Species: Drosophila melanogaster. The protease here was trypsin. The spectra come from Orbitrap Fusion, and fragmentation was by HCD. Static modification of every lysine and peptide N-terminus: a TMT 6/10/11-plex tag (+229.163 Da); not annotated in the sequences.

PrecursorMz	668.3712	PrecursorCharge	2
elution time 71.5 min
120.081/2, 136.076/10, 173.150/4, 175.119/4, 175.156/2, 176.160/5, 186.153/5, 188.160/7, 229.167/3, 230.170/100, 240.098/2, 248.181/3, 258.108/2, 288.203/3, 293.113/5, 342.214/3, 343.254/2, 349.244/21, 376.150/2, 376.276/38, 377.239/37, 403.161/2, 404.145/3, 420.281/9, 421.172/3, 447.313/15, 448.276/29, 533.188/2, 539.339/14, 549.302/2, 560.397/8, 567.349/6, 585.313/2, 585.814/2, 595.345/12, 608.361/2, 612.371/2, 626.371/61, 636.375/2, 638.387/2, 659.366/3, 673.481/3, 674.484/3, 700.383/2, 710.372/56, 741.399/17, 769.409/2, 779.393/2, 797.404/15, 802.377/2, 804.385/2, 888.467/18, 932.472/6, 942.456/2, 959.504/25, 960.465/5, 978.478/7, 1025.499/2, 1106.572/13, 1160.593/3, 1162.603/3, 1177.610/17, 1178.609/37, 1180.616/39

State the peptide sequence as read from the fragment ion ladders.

Precursor record: m/z 668.3712 | charge 2+ | neutral mass 1334.728 Da.

With water plus a proton (19.018) as the starting point, the y ladder from the C-terminus reads:
y1 376.276: +357.258 = K(+229.16)
y2 539.339: +163.063 = Y
y3 626.371: +87.032 = S
y4 741.399: +115.028 = D
y5 888.467: +147.068 = F
y6 959.504: +71.037 = A
From: last y ion; to: whole peptide (MH+); difference: 376.23 = F with the terminal +229.16

b ions: N-terminus first, starting mass one proton (1.007):
b1 377.239: +376.232 = F with the terminal +229.16
b2 448.276: +71.037 = A
b3 595.345: +147.069 = F
b4 710.372: +115.027 = D
b5 797.404: +87.032 = S
b6 960.465: +163.061 = Y
Difference between MH+ less water and the last b ion: 357.26 = K(+229.16)

With a calculated mass of 1334.728 Da, FAFDSYK is the matched peptide.

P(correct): 0.99
Matched peaks: F immonium 120.081, Y immonium 136.076, cleaved tag 230.170, a1 349.244, y1 376.276, b1 377.239, a2 420.281, internal-AFDS 421.172, b2 448.276, y2 539.339, a3 567.349, b3 595.345, y3-H2O 608.361, y3 626.371, parent-H2O++ 659.366, b4 710.372, y4 741.399, a5 769.409, b5-H2O 779.393, b5 797.404, y5 888.467, a6 932.472, b6-H2O 942.456, y6 959.504, b6 960.465